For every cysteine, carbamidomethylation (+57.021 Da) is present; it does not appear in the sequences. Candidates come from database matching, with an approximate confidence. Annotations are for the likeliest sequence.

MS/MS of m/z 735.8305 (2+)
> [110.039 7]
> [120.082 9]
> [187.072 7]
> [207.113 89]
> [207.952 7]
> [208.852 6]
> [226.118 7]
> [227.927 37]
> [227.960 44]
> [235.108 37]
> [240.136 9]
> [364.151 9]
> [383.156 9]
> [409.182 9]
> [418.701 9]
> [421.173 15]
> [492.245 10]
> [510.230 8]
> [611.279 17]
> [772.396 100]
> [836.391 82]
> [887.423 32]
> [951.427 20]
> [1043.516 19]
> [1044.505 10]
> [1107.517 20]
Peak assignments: 409.182 -> y3 +SM(ox)R | 510.230 -> y4 +T | 611.279 -> y5 +T | 836.391 -> y7 +PQ | 418.701 -> y7(2+) | 951.427 -> y8 +D | 1107.517 -> y10 +GV | 235.108 -> b2 +SF | 364.151 -> b3 +E | 421.173 -> b4 +G | 772.396 -> y7-CH4SO | 887.423 -> y8-CH4SO | 1043.516 -> y10-CH4SO | 207.113 -> a2 | 187.072 -> internal-EG | 226.118 -> internal-PQ | 120.082 -> immonium F
Candidates: {"SFEGVDPQTTSM(ox)R": "secure, 99%"}
Elemental formula: C60H95N17O24S; Intensity explained: 78%; Cleavages seen: 8 of 12; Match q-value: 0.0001; Measured neutral mass: 1469.646 Da

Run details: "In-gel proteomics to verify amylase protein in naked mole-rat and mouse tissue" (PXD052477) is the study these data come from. The study covers Mus musculus and Heterocephalus glaber. The sample: extract: in-gel tryptic digest. Proteolysis was carried out with trypsin. Instrument: Orbitrap Exploris 480, HCD.